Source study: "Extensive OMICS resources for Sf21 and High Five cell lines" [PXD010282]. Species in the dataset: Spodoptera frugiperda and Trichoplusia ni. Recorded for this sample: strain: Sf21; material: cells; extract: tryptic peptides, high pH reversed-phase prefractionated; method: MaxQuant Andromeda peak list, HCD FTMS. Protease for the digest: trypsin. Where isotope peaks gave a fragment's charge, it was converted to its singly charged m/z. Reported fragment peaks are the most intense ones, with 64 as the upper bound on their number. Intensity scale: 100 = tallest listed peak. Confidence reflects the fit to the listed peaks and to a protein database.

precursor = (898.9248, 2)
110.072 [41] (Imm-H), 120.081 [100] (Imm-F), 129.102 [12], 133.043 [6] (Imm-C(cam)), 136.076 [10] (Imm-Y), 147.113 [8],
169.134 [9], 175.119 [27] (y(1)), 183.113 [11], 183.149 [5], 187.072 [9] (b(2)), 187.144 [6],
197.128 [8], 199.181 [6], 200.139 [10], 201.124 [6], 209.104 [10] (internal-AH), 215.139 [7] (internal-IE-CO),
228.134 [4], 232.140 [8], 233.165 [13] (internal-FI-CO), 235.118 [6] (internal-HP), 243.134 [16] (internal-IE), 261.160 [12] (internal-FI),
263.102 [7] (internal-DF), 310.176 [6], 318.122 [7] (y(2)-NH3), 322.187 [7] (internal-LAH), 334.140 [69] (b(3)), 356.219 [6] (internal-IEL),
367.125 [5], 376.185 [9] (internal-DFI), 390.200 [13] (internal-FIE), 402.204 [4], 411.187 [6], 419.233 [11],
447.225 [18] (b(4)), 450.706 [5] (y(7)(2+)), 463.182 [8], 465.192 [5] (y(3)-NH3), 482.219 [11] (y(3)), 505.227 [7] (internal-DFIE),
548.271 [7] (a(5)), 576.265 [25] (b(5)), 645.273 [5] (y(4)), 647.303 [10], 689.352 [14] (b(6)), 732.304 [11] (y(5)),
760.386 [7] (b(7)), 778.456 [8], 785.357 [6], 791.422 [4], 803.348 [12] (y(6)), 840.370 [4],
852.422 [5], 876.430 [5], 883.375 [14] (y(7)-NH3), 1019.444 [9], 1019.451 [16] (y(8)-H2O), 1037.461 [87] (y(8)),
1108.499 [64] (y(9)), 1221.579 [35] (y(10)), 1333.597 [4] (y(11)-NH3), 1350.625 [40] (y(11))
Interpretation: ADFIELAHPASYFC[+57.0215]R
Est. probability: 0.99
Chemical formula: C82H117N21O23S; Calculated monoisotopic mass: 1795.8352 Da; Mass error: -0.1 ppm; Matched intensity: 80%; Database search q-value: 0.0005; Observed mass: 1795.835 Da; Residues the ladder does not order: A1-D2, F13-C14